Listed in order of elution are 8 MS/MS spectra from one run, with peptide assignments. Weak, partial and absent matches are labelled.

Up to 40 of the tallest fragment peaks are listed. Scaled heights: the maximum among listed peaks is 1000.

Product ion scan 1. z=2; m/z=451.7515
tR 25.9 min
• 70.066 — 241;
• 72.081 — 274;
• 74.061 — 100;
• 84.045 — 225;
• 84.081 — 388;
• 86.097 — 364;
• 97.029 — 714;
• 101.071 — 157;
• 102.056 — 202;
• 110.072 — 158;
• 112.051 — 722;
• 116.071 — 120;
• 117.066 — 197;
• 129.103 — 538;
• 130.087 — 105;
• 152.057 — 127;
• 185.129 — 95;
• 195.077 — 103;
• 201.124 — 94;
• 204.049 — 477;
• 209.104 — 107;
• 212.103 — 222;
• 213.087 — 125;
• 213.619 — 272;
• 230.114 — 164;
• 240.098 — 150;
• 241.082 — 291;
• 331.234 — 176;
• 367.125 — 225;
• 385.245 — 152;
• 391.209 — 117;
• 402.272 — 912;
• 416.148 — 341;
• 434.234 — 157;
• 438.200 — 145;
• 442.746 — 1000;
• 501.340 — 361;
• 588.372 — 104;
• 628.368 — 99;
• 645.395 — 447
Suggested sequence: no reliable match

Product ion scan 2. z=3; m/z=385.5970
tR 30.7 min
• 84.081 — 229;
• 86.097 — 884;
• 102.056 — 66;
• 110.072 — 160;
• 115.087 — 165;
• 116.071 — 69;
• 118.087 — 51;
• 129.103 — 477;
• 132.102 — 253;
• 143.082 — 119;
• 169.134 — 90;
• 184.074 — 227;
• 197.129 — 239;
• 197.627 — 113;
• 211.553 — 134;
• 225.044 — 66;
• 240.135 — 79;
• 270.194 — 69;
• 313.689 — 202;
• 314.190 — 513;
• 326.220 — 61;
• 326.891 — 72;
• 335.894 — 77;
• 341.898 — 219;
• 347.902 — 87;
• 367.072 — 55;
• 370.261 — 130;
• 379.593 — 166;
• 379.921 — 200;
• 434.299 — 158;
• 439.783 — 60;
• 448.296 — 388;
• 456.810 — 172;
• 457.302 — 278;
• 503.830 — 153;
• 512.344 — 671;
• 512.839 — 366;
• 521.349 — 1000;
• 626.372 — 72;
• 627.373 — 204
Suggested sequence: RILRKVEKI - 55%; another sequence or form - 45%
Peak annotations: 84.081: Imm-K-NH3, 86.097: Imm-L/I, 102.056: Imm-E, 132.102: y1, 270.194: b2, 379.593: precursor-H2O 3+, 379.921: precursor-NH3 3+, 434.299: y7-H2O 2+, 439.783: b7-NH3 2+, 448.296: b7 2+, 503.830: b8-NH3 2+, 512.344: b8 2+

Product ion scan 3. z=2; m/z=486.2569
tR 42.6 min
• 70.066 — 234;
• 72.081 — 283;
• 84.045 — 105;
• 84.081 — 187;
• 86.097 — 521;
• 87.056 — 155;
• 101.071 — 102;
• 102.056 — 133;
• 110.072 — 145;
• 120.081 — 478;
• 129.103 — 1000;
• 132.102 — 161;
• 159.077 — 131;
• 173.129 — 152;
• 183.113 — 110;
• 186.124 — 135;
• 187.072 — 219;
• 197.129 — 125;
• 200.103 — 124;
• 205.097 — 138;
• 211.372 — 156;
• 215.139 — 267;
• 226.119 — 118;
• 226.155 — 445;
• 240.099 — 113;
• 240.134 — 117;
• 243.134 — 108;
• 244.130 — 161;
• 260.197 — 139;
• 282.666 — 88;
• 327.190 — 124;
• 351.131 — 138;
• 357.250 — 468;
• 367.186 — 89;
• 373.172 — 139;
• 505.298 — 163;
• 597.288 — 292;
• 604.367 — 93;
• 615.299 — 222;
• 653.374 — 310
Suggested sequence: not identified

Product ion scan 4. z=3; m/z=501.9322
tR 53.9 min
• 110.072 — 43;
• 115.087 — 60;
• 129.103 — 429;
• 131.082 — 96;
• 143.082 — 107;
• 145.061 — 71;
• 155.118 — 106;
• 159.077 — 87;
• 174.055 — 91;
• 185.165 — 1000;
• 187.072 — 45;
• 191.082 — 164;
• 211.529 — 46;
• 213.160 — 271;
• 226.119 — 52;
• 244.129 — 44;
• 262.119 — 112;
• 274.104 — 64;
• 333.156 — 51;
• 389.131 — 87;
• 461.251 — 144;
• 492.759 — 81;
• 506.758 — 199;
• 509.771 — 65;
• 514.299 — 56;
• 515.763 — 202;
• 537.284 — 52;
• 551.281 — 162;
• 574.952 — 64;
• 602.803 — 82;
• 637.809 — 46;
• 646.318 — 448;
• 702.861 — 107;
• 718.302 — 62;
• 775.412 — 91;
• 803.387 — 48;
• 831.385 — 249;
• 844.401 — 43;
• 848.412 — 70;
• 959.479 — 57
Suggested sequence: unassigned

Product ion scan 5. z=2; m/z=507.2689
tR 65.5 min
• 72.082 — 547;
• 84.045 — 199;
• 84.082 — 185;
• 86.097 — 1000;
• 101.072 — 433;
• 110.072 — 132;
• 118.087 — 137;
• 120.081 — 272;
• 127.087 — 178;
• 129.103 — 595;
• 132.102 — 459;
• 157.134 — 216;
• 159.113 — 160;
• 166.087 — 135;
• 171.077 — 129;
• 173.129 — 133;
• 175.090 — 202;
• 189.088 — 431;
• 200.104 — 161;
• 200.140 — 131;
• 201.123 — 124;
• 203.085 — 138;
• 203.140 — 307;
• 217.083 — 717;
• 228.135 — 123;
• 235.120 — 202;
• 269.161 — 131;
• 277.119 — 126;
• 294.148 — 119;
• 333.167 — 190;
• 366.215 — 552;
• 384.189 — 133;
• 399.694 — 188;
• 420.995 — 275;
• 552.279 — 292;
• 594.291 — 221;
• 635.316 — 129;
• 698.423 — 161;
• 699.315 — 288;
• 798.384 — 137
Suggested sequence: unassigned

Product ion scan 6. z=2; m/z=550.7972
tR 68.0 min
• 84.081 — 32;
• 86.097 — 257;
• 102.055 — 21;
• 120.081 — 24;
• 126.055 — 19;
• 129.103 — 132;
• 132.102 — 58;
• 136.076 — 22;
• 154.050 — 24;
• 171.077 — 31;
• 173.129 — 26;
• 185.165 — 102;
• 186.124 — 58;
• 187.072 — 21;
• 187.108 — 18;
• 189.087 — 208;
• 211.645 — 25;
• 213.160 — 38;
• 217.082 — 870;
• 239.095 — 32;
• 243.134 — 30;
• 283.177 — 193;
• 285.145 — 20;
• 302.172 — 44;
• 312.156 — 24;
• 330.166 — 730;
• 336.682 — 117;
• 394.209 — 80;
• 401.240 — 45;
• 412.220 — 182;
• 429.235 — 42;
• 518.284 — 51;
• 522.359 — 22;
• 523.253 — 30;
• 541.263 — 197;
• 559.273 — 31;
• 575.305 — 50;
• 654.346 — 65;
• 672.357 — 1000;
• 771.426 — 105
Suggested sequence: SELVPGKEEL - 98%
Calculated monoisotopic mass: 1099.5761 Da
Peak annotations: 84.081: Imm-K-NH3, 86.097: Imm-L/I, 102.055: Imm-E, 132.102: y1, 185.165: int(LV-CO), 186.124: int(GK), 189.087: a2, 213.160: int(LV), 217.082: b2, 243.134: y2-H2O, 283.177: int(PGK), 302.172: a3, 312.156: b3-H2O, 330.166: b3, 336.682: y6 2+, 401.240: a4, 412.220: int(PGKE), 429.235: b4, 518.284: y4, 541.263: int(PGKEE), 575.305: y5, 654.346: y6-H2O, 672.357: y6, 771.426: y7

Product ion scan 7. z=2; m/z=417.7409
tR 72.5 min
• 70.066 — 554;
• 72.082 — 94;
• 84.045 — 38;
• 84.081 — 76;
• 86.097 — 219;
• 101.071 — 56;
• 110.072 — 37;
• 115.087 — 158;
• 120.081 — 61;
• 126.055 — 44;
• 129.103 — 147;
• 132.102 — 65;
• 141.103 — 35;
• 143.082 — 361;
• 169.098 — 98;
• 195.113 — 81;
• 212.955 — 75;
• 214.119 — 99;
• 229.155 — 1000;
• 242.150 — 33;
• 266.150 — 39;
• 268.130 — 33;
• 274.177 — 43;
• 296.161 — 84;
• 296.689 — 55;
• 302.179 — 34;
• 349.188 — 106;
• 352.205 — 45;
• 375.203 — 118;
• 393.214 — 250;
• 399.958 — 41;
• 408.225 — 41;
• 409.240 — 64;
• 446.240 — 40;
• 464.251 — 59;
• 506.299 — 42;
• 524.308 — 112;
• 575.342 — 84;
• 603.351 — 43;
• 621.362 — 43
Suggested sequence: AAAPPPTPL - 95%
Calculated monoisotopic mass: 833.4647 Da
Peak annotations: 70.066: Imm-P, 86.097: Imm-L/I, 115.087: a2, 132.102: y1, 141.103: int(AP-CO), 143.082: b2, 169.098: int(AP), 195.113: int(PP), 214.119: b3, 229.155: y2, 266.150: int(APP), 296.161: int(PPT), 393.214: int(PPPT), 408.225: b5, 506.299: y5-H2O, 524.308: y5, 603.351: y6-H2O, 621.362: y6

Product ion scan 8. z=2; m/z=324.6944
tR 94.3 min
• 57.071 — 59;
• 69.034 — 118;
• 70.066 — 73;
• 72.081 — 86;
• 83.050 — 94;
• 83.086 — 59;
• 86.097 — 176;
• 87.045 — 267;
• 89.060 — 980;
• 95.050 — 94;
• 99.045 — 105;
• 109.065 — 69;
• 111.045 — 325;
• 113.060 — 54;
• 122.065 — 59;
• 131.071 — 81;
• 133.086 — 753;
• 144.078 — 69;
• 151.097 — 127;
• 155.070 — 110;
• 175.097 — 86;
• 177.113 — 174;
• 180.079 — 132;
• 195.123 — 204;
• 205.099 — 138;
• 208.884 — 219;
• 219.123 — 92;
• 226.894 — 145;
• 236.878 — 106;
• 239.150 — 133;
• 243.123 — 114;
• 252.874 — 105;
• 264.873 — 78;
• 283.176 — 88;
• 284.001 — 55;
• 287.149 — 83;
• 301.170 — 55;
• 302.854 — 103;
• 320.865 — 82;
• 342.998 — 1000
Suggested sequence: no peptide assigned

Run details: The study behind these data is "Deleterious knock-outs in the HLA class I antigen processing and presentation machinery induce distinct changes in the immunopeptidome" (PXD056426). The sample analysed here came from Homo sapiens. The study examines how knocking out single genes of the HLA class I antigen processing and presentation machinery (B2M, TAP1, TAP2, TAPBP, IRF2, PDIA3, ERAP1, GANAB, SPPL3, CANX, CALR) in isogenic HAP1 cells changes the presented immunopeptidome compared with wild type cells. Three biological replicates per clone were immunoprecipitated for HLA-I peptides and measured by DDA and DIA, alongside shotgun proteomics. Experimental condition: strain: HAP1; material: cultured cells; extract: HLA class I immunopeptides (W6/32 immunoprecipitation). Digestion protocol: none (no protease). Instrument: Q Exactive HF (fragmentation by HCD).